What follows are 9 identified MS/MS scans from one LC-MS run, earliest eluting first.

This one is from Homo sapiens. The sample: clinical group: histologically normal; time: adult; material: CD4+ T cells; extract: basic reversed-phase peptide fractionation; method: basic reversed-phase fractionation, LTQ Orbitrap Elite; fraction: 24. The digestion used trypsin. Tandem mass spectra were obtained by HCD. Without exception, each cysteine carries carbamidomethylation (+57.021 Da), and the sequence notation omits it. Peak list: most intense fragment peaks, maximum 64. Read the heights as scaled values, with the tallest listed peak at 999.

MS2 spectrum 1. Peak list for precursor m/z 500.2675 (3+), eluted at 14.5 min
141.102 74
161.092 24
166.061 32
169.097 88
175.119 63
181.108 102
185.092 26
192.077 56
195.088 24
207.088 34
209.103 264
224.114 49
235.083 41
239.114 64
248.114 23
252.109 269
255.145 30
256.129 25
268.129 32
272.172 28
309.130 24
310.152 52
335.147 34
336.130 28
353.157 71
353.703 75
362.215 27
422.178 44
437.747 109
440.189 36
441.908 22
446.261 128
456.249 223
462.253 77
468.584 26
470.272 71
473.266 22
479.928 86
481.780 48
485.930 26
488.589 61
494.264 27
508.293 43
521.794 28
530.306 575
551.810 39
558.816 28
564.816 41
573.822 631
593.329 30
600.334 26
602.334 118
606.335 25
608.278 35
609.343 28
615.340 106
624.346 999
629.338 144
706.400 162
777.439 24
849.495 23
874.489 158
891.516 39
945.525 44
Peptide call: (carb)-AHTSPAPAPRPTPR (high, 99%)
Neutral mass: 1497.781 Da
Peak assignments: {"y1+": 175.12, "y2+": 272.17, "y4+": 470.27, "y6++": 362.22, "y8+": 891.52, "y8++": 446.26, "y9++": 481.78, "y10++": 530.31, "y11++": 573.82, "y12++": 624.35, "y13+++": 462.25, "b2+": 252.11, "b3+": 353.16, "b4+": 440.19, "b6+": 608.28, "y2-NH3+": 255.15, "y5-NH3+": 609.34, "y6-NH3+": 706.40, "y6-NH3++": 353.70, "y7-NH3+": 777.44, "y8-NH3+": 874.49, "y8-NH3++": 437.75, "y9-NH3+": 945.53, "y9-NH3++": 473.27, "y10-NH3++": 521.79, "y11-H2O++": 564.82, "y12-H2O++": 615.34, "b3-H2O+": 335.15, "b4-H2O+": 422.18, "a2+": 224.11, "prec-H2O+++": 494.26, "internal-PA-CO": 141.10, "internal-PA": 169.10, "internal-SP": 185.09, "internal-HT": 239.11, "internal-SPA": 256.13}

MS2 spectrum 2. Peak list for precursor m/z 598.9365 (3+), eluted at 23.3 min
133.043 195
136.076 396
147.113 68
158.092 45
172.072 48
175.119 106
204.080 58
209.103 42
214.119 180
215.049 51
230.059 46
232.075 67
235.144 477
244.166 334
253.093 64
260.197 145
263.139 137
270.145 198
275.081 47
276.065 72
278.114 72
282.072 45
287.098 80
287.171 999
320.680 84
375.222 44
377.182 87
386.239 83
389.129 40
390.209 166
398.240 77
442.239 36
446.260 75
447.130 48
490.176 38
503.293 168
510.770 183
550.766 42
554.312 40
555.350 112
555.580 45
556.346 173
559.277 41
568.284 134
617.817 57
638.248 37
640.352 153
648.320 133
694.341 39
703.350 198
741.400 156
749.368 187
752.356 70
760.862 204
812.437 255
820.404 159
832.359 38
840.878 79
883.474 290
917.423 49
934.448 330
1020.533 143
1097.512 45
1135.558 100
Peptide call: (carb)-ACDGNVDHAATHITNR (high, 99%)
Neutral mass: 1793.788 Da
Peak assignments: {"y1+": 175.12, "y3+": 390.21, "y4+": 503.29, "y5+": 640.35, "y5++": 320.68, "y6+": 741.40, "y7+": 812.44, "y8+": 883.47, "y8++": 442.24, "y9+": 1020.53, "y9++": 510.77, "y10+": 1135.56, "y10++": 568.28, "y11++": 617.82, "y13++": 703.35, "y14++": 760.86, "y15++": 840.88, "b2+": 275.08, "b4+": 447.13, "y1-NH3+": 158.09, "y10-H2O++": 559.28, "y13-H2O++": 694.34, "y14-NH3++": 752.36, "y15-NH3++": 832.36, "b12-NH3++": 638.25, "internal-DGN": 287.10, "imm(C(cam))": 133.04}

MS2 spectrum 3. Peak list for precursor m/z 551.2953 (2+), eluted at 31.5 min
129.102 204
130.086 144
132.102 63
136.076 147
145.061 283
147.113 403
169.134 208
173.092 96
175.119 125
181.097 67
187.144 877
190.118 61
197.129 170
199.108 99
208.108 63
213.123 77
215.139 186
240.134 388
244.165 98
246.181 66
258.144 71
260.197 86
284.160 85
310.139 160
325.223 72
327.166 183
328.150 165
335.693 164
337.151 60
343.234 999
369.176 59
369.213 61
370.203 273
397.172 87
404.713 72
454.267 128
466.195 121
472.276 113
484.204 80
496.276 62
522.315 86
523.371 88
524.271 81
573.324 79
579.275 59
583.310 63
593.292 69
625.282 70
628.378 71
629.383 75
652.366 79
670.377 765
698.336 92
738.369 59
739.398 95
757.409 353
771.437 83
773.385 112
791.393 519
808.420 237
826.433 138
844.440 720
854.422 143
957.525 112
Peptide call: (carb)-TLSSPTEPVK (high, 99%)
Neutral mass: 1100.576 Da
Peak assignments: {"y1+": 147.11, "y2+": 246.18, "y3+": 343.23, "y4+": 472.28, "y5+": 573.32, "y6+": 670.38, "y6++": 335.69, "y7+": 757.41, "y8+": 844.44, "y9+": 957.53, "b1+": 145.06, "b2+": 258.14, "y1-H2O+": 129.10, "y1-NH3+": 130.09, "y3-H2O+": 325.22, "y4-H2O+": 454.27, "y6-H2O+": 652.37, "y7-H2O+": 739.40, "y7-H2O++": 370.20, "y8-H2O+": 826.43, "b2-H2O+": 240.13, "b3-H2O+": 327.17, "internal-PV-CO": 169.13, "internal-PT-H2O": 181.10, "internal-PV": 197.13, "internal-PT": 199.11, "internal-PTE-H2O": 310.14, "internal-PTE": 328.15, "internal-PTEPV": 524.27}

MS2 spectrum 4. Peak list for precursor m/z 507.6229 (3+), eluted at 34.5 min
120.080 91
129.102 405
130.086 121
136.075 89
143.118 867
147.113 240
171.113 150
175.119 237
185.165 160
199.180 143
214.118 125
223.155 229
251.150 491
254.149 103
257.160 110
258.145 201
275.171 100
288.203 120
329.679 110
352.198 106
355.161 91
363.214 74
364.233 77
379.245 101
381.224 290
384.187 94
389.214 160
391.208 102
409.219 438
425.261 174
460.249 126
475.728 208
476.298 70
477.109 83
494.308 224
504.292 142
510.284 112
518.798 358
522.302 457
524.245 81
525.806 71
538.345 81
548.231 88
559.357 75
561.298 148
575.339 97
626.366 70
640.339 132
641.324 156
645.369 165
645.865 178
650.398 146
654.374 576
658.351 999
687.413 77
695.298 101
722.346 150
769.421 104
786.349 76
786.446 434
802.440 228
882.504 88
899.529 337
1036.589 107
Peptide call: (carb)-GIGTLHLKPTANQK (high, 99%)
Neutral mass: 1519.847 Da
Peak assignments: {"y1+": 147.11, "y2+": 275.17, "y3+": 389.21, "y4+": 460.25, "y5+": 561.30, "y6+": 658.35, "y6++": 329.68, "y7+": 786.45, "y8+": 899.53, "y9+": 1036.59, "y9++": 518.80, "y10++": 575.34, "y12++": 654.37, "b2+": 214.12, "y1-H2O+": 129.10, "y1-NH3+": 130.09, "y2-H2O+": 257.16, "y2-NH3+": 258.15, "y6-H2O+": 640.34, "y6-NH3+": 641.32, "y7-NH3+": 769.42, "y8-NH3+": 882.50, "y9-NH3++": 510.28, "y12-H2O++": 645.37, "y12-NH3++": 645.87, "b10-H2O++": 522.30, "internal-IG-CO": 143.12, "internal-IG": 171.11, "internal-LH-CO": 223.16, "internal-LH": 251.15, "internal-TLH": 352.20, "internal-LHL": 364.23, "internal-HLK": 379.25, "internal-PTAN": 384.19, "internal-GTLH": 409.22, "internal-HLKP": 476.30}

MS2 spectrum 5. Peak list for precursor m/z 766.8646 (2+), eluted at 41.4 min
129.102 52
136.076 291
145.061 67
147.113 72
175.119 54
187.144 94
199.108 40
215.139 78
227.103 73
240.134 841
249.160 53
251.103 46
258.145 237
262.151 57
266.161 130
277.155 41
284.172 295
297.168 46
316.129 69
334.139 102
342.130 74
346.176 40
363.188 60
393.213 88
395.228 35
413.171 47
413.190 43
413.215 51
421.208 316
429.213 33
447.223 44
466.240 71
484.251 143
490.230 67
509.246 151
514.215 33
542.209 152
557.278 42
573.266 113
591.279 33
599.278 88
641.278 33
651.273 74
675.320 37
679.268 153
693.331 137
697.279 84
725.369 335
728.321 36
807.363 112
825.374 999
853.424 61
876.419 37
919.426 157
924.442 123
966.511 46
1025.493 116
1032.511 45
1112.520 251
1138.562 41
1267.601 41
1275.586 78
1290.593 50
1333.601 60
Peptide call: (carb)-TLYSTVPEDAEHK (high, 99%)
Neutral mass: 1531.715 Da
Peak assignments: {"y1+": 147.11, "y2+": 284.17, "y3+": 413.22, "y4+": 484.25, "y5+": 599.28, "y6+": 728.32, "y7+": 825.37, "y7++": 413.19, "y8+": 924.44, "y9+": 1025.49, "y10+": 1112.52, "y11+": 1275.59, "b1+": 145.06, "b2+": 258.15, "b3+": 421.21, "y1-H2O+": 129.10, "y2-H2O+": 266.16, "y4-H2O+": 466.24, "y7-H2O+": 807.36, "b2-H2O+": 240.13, "b4-H2O+": 490.23, "b5-H2O+": 591.28, "a3+": 393.21, "internal-PE-CO": 199.11, "internal-PE": 227.10, "internal-LY-CO": 249.16, "internal-YS": 251.10, "internal-LY": 277.16, "internal-PED": 342.13, "internal-PEDAE": 542.21, "internal-PEDAEH": 679.27, "imm(Y)": 136.08}

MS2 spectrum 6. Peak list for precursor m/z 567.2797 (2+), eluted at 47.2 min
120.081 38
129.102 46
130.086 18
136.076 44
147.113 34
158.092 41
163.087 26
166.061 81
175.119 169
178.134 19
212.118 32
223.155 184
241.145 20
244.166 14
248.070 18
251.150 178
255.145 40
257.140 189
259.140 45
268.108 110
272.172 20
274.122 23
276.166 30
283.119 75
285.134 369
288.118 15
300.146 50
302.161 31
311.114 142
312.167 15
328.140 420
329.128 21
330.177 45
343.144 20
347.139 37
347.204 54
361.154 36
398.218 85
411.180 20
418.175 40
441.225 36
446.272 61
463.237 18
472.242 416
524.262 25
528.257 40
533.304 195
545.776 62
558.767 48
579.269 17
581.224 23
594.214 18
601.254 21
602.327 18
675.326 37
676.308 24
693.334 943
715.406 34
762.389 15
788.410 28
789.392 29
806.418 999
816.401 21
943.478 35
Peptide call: (carb)-FHLCSVATR (high, 99%)
Neutral mass: 1132.545 Da
Peak assignments: {"y1+": 175.12, "y2+": 276.17, "y3+": 347.20, "y4+": 446.27, "y5+": 533.30, "y6+": 693.33, "y7+": 806.42, "y8+": 943.48, "y8++": 472.24, "b2+": 328.14, "b3+": 441.23, "b4+": 601.25, "y1-NH3+": 158.09, "y2-NH3+": 259.14, "y3-NH3+": 330.18, "y6-H2O+": 675.33, "y6-NH3+": 676.31, "y7-H2O+": 788.41, "y7-NH3+": 789.39, "y8-H2O++": 463.24, "a1+": 163.09, "a2+": 300.15, "prec-NH3++": 558.77, "internal-HL-CO": 223.16, "internal-CS": 248.07, "internal-HL": 251.15, "internal-LC": 274.12, "internal-CSV-H2O": 329.13, "internal-LCS-H2O": 343.14, "internal-CSV": 347.14, "internal-LCS": 361.15, "internal-HLC": 411.18, "internal-CSVA": 418.18, "imm(F)": 120.08}

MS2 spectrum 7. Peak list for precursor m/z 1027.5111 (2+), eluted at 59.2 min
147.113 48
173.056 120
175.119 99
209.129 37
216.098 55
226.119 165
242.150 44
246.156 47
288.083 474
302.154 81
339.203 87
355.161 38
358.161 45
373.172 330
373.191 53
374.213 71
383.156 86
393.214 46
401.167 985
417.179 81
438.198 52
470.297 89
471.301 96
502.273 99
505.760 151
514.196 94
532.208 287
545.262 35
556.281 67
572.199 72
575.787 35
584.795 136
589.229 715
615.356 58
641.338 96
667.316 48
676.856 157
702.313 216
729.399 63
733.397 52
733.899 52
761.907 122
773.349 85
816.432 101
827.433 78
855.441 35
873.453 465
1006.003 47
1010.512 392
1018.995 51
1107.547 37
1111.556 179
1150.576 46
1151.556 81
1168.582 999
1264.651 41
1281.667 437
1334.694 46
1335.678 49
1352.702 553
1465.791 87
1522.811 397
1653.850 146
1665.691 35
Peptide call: (carb)-EDLMGLAIGTHGSNIQQAR (high, 99%)
Neutral mass: 2053.008 Da
Peak assignments: {"y1+": 175.12, "y2+": 246.16, "y3+": 374.21, "y4+": 502.27, "y5+": 615.36, "y6+": 729.40, "y7+": 816.43, "y8+": 873.45, "y9+": 1010.51, "y9++": 505.76, "y10+": 1111.56, "y10++": 556.28, "y11+": 1168.58, "y11++": 584.80, "y12+": 1281.67, "y12++": 641.34, "y13+": 1352.70, "y13++": 676.86, "y14+": 1465.79, "y14++": 733.40, "y15+": 1522.81, "y15++": 761.91, "y16+": 1653.85, "y16++": 827.43, "b1+": 173.06, "b2+": 288.08, "b3+": 401.17, "b4+": 532.21, "b5+": 589.23, "b6+": 702.31, "b7+": 773.35, "y8-H2O+": 855.44, "y11-H2O+": 1150.58, "y11-NH3+": 1151.56, "y11-H2O++": 575.79, "y13-H2O+": 1334.69, "y13-NH3+": 1335.68, "b3-H2O+": 383.16, "b4-H2O+": 514.20, "a3+": 373.17, "prec-NH3++": 1019.00, "internal-IQ": 242.15, "internal-LMG": 302.15, "internal-MGLA": 373.19, "internal-DLMG": 417.18, "y14++ 13C": 733.90}

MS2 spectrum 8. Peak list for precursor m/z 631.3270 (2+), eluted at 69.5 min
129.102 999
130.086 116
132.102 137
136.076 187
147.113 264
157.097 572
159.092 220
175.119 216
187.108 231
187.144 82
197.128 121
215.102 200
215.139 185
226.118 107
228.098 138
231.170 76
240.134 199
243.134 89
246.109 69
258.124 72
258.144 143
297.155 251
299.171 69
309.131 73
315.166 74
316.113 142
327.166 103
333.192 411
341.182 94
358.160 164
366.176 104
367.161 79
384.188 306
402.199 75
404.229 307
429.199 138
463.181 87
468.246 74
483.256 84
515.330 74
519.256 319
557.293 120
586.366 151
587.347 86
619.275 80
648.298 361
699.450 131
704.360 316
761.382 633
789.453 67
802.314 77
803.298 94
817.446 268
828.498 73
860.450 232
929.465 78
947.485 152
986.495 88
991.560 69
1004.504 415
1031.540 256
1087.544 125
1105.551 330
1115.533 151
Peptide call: (carb)-LTGSVLEDAWK (high, 99%)
Neutral mass: 1260.639 Da
Peak assignments: {"y1+": 147.11, "y2+": 333.19, "y3+": 404.23, "y4+": 519.26, "y5+": 648.30, "y6+": 761.38, "y7+": 860.45, "y8+": 947.49, "y9+": 1004.50, "y10+": 1105.55, "b1+": 157.10, "b2+": 258.14, "b3+": 315.17, "b4+": 402.20, "b9+": 929.47, "b10+": 1115.53, "y1-NH3+": 130.09, "y9-H2O+": 986.50, "y10-H2O+": 1087.54, "b2-H2O+": 240.13, "b3-H2O+": 297.16, "b4-H2O+": 384.19, "b5-H2O+": 483.26, "a1+": 129.10, "internal-SV": 187.11, "internal-LE-CO": 215.14, "internal-TGS-H2O": 228.10, "internal-LE": 243.13, "internal-TGS": 246.11, "internal-AW": 258.12, "internal-EDA": 316.11, "internal-LED": 358.16, "internal-LEDA": 429.20, "imm(W)": 159.09}

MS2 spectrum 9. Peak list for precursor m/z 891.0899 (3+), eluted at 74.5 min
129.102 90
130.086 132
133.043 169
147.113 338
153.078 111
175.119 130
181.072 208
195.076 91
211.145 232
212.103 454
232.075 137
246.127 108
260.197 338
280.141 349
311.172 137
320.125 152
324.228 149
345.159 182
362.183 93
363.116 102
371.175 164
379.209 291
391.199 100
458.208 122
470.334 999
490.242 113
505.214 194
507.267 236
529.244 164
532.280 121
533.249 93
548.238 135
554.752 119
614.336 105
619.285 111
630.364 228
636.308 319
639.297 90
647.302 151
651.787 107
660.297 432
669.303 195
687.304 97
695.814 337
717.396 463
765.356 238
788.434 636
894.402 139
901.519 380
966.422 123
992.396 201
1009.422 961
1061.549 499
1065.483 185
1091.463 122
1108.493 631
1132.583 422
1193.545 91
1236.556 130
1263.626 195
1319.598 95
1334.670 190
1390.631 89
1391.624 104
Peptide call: (carb)-HVVQEEEDVQTAMACLASCPLLK (high, 99%)
Neutral mass: 2670.248 Da
Peak assignments: {"y1+": 147.11, "y2+": 260.20, "y4+": 470.33, "y5+": 630.36, "y6+": 717.40, "y7+": 788.43, "y8+": 901.52, "y9+": 1061.55, "y10+": 1132.58, "y11+": 1263.63, "y12+": 1334.67, "b1+": 181.07, "b2+": 280.14, "b3+": 379.21, "b4+": 507.27, "b5+": 636.31, "b6+": 765.36, "b7+": 894.40, "b8+": 1009.42, "b8++": 505.21, "b9+": 1108.49, "b9++": 554.75, "b10+": 1236.56, "b11++": 669.30, "y1-H2O+": 129.10, "y1-NH3+": 130.09, "b4-NH3+": 490.24, "b5-NH3+": 619.29, "b8-NH3+": 992.40, "b9-NH3+": 1091.46, "b11-H2O+": 1319.60, "b11-H2O++": 660.30, "b12-H2O+": 1390.63, "b12-H2O++": 695.81, "a1+": 153.08, "internal-PL": 211.15, "internal-AC": 232.08, "internal-PLL": 324.23, "internal-ACL": 345.16, "internal-MAC": 363.12, "internal-CPL": 371.18, "internal-SCPL": 458.21, "imm(C(cam))": 133.04, "b12-H2O+ 13C": 1391.62}